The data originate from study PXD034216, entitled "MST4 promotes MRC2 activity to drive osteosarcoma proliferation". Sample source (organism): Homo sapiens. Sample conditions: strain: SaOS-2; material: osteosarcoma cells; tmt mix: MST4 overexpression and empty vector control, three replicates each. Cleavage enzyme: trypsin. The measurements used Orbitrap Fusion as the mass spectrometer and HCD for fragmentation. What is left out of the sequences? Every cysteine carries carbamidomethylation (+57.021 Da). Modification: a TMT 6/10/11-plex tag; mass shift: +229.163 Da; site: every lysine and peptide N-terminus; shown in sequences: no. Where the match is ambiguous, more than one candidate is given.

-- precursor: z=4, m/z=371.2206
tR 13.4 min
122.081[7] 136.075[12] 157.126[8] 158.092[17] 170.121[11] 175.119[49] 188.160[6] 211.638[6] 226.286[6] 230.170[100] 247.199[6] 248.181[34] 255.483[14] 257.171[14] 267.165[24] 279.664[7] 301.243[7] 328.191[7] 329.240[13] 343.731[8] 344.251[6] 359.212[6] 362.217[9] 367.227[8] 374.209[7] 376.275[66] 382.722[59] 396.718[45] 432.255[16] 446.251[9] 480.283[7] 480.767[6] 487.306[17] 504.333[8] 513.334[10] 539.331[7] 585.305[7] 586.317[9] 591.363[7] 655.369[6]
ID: DRPGHVSQK
Probability: 0.98
Mods: only the fixed ones
Bond coverage: 5 of 8
From protein: RNA-binding protein 12B (RBM12B, Q8IXT5)
Protein positions: 381-389
Taxon: Homo sapiens
Neutral mass: 1480.853 Da
Fragment assignments:
122.081[7](?) 136.075[12](?) 157.126[8](?) 158.092[17](?) 170.121[11](?) 175.119[49](?) 188.160[6](?) 211.638[6](?) 226.286[6](?) 230.170[100](whole tag) 247.199[6](?) 248.181[34](?) 255.483[14](?) 257.171[14](?) 267.165[24](?) 279.664[7](?) 301.243[7](?) 328.191[7](b4++) 329.240[13](?) 343.731[8](?) 344.251[6](?) 359.212[6](?) 362.217[9](?) 367.227[8](?) 374.209[7](?) 376.275[66](y1) 382.722[59](?) 396.718[45](b5++) 432.255[16](?) 446.251[9](b6++) 480.283[7](?) 480.767[6](b7-H2O++) 487.306[17](y2-NH3) 504.333[8](y2) 513.334[10](?) 539.331[7](?) 585.305[7](?) 586.317[9](?) 591.363[7](y3) 655.369[6](b4)